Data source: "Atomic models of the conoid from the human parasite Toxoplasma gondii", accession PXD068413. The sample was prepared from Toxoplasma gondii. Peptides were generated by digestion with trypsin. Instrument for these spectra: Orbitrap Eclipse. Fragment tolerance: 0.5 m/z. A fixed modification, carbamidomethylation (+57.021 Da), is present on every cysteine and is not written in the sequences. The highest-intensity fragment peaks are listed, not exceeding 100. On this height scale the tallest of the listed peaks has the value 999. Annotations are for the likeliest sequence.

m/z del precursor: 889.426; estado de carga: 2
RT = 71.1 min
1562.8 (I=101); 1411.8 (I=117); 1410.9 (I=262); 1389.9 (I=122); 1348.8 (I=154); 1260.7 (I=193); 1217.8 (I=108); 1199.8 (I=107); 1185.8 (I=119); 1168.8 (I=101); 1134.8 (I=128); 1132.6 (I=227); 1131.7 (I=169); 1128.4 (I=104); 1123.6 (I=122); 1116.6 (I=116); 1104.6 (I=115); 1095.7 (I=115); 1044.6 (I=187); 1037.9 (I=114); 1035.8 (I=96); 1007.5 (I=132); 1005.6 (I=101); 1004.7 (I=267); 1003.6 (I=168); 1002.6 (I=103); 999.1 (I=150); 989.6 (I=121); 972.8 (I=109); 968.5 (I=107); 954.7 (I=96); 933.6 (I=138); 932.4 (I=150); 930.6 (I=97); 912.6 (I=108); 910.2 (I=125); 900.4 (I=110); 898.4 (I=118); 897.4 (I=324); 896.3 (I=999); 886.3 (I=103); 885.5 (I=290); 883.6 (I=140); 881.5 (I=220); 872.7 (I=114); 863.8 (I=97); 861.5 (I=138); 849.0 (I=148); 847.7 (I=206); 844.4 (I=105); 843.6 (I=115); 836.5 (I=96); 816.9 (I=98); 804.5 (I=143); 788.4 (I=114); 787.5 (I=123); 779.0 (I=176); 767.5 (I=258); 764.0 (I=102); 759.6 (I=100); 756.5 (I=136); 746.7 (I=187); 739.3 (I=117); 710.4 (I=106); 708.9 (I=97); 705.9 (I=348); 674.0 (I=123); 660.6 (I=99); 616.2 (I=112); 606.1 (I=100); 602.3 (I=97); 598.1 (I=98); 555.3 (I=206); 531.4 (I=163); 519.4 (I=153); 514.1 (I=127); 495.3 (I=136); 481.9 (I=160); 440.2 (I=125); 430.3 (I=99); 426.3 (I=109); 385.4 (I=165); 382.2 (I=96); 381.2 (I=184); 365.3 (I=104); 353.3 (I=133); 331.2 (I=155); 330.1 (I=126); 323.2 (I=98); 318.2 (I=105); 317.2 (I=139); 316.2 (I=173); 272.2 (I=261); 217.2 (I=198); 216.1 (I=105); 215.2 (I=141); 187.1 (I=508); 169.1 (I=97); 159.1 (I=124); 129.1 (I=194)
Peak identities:
b(2)-H2O 169.1
b(2) 187.1
y(2) 272.2
b(3) 318.2
y(3) 385.4
y(5) 555.3
y(7) 767.5
y(8) 881.5
y(9) 1044.6
y(10) 1131.7
y(11) 1260.7
y(12) 1389.9
Leading candidate: SVMAEESYNPDGLLPR
ID confidence: very strong, 99%
Theoretical neutral mass: 1776.8352 Da | From protein: Delta-aminolevulinic acid dehydratase (PBGS, S8F7E9) | Measured neutral mass: 1776.837 Da | Order taken from the database: S1-V2, P10-D11, G12-L13, P15-R16